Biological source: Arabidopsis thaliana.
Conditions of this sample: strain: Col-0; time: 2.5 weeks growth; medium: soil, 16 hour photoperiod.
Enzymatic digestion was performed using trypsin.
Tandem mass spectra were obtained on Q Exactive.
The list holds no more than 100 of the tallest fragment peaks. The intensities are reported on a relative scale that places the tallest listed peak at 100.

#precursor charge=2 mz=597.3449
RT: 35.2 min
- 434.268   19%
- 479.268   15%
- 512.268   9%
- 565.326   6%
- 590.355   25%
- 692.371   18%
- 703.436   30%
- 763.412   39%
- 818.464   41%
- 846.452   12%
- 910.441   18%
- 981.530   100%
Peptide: VLYDIGVVSTK (prob. 99%)
Mods: none
Chemical formula: C55H92N12O17
Theoretical neutral mass: 1192.6703 Da
Error: +4.1 ppm
Bonds covered: 5 of 10
Precursor neutral mass: 1192.675 Da
Order taken from the database: V1-L2, G6-V7, V8-K11
Fragment assignments: 434.268 y4, 590.355 y6, 703.436 y7, 818.464 y8, 981.530 y9